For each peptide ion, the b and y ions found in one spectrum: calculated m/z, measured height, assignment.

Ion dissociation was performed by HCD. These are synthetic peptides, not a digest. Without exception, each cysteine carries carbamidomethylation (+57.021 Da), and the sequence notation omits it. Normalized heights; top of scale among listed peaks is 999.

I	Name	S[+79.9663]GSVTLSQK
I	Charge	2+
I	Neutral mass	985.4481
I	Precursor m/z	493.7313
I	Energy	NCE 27
Mass, Relative intensity, Ion
147.1128, 280, y1
225.0271, 60, b2
275.1714, 70, y2
312.0591, 150, b3
362.2034, 310, y3
475.2875, 240, y4
576.3351, 999, y5
675.4036, 529, y6
762.4356, 70, y7

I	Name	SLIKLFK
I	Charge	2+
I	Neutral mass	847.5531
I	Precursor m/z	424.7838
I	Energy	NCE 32
Mass, Relative intensity, Ion
147.1128, 310, y1
201.1234, 470, b2
294.1812, 460, y2
314.2074, 50, b3
324.7258, 110, y5++
381.2678, 130, y6++
407.2653, 460, y3
442.3024, 20, b4
535.3602, 519, y4
555.3865, 120, b5
648.4443, 999, y5
702.4549, 50, b6
761.5284, 50, y6

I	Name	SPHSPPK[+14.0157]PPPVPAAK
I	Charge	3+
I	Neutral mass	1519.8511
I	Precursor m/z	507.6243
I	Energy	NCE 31
Mass, Relative intensity, Ion
147.1128, 274, y1
185.0921, 161, b2
218.1499, 177, y2
289.1870, 32, y3
322.1510, 193, b3
340.2105, 177, y7++
373.2032, 32, b7++
386.2398, 403, y4
388.7369, 467, y8++
409.1830, 113, b4
421.7296, 32, b8++
459.7922, 48, y9++
506.2358, 32, b5
556.8450, 999, y11++
568.3166, 97, b11++
582.3610, 193, y6
600.3610, 838, y12++
652.3615, 48, b13++
668.8904, 242, y13++
679.4138, 403, y7
745.3992, 32, b7
776.4665, 435, y8
1015.6299, 48, y10
1112.6826, 64, y11
1135.6259, 32, b11

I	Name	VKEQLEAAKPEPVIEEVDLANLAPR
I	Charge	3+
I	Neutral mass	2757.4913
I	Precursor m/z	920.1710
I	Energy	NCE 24
Mass, Relative intensity, Ion
228.1707, 200, b2
272.1717, 599, y2
343.2088, 400, y3
570.3358, 300, y5
598.3559, 200, b5
641.3729, 500, y6
710.3958, 400, b13++
727.3985, 100, b6
754.4570, 300, y7
766.9377, 400, b14++
768.4250, 200, y14++
831.4590, 300, b15++
869.4839, 999, y8
881.4727, 200, y16++
895.9803, 599, b16++
945.5146, 699, b17++
968.5524, 400, y9
997.5677, 200, b9
1003.0280, 400, b18++
1016.5573, 200, y19++
1059.5701, 300, b19++
1081.0786, 300, y20++
1095.0886, 200, b20++
1097.5950, 300, y10
1137.6206, 200, y21++
1152.1101, 100, b21++
1201.6499, 100, y22++
1208.6521, 400, b22++
1223.6631, 100, b11
1226.6376, 400, y11
1244.1707, 400, b23++
1266.1713, 400, y23++
1339.7216, 200, y12

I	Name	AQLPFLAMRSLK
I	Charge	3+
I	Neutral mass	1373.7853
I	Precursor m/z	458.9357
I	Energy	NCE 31
Mass, Relative intensity, Ion
147.1128, 70, y1
200.1030, 729, b2
260.1969, 10, y2
313.1870, 60, b3
347.2289, 10, y3
353.2074, 20, y6++
409.7495, 40, y7++
410.2398, 10, b4
483.2837, 120, y8++
503.3300, 30, y4
531.8101, 999, y9++
588.3521, 310, y10++
634.3705, 90, y5
652.3814, 10, y11++
705.4076, 270, y6
818.4917, 280, y7
965.5601, 180, y8
1062.6128, 40, y9

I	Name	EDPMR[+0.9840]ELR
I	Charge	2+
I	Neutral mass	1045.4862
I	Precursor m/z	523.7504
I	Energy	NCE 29
Mass, Relative intensity, Ion
175.1190, 80, y1
245.0768, 90, b2
288.2030, 170, y2
342.1296, 10, b3
401.7156, 999, y6++
417.2456, 300, y3
459.2291, 30, y7++
574.3307, 140, y4
705.3712, 100, y5
802.4240, 280, y6

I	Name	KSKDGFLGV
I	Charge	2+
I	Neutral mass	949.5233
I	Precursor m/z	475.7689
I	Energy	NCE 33
Mass, Relative intensity, Ion
118.0863, 408, y1
175.1077, 999, y2
216.1343, 97, b2
288.1918, 129, y3
332.1767, 64, b6++
344.2292, 64, b3
388.7187, 86, b7++
417.2294, 21, b8++
459.2562, 54, b4
516.2776, 75, b5
663.3461, 515, b6
735.4036, 97, y7
776.4301, 515, b7
822.4356, 387, y8
833.4516, 258, b8

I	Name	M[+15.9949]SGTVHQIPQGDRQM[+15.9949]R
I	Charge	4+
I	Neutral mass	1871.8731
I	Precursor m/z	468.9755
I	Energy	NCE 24
Mass, Relative intensity, Ion
235.0747, 62, b2
303.6606, 37, y4++
315.1392, 37, b6++
335.1628, 210, y8+++
379.1685, 74, b7++
389.6849, 25, y6++
435.7105, 25, b8++
453.7141, 136, y7++
461.2299, 111, y11+++
494.2528, 62, y12+++
502.2405, 999, y8++
527.9353, 49, y13+++
546.9425, 407, y14+++
558.7826, 148, y9++
575.9532, 469, y15+++
622.8118, 210, y10++
629.2712, 12, b6
691.3413, 62, y11++
757.3298, 12, b7

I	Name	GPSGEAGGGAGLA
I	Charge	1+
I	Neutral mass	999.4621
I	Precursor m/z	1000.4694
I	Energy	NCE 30
Mass, Relative intensity, Ion
203.1390, 240, y2
242.1135, 340, b3
428.1776, 709, b5
499.2147, 999, b6
502.2620, 460, y7
556.2361, 480, b7
573.2991, 430, y8
613.2576, 659, b8
670.2791, 539, b9
741.3162, 849, b10
798.3376, 929, b11
911.4218, 839, b12